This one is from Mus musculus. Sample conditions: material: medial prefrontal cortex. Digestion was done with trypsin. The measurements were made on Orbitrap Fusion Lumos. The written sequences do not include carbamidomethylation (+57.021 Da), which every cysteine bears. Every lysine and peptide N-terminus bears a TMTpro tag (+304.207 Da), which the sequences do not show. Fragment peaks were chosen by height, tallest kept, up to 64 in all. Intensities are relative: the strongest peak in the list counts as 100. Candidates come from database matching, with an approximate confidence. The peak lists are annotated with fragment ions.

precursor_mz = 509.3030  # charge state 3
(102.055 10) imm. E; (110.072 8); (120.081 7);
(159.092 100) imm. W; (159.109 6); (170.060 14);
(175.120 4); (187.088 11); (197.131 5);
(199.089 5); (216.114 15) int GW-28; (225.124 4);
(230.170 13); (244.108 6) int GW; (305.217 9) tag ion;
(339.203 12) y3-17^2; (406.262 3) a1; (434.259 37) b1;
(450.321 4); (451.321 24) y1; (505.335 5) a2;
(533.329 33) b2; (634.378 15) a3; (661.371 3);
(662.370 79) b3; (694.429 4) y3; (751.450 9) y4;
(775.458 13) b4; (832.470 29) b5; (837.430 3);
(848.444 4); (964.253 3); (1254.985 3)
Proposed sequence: EVELGWGK [0.99]
PTMs: only the fixed ones
Formula: C58[13C]14H114N12[15N]4O19
Error: +4.9 ppm
Bonds covered: 6 of 7
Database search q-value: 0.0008
Source protein: Apoptosis-inducing factor 3 (Aifm3, Q3TY86)
Position in protein: 85-92
Protein's organism: Mus musculus
Observed mass: 1524.887 Da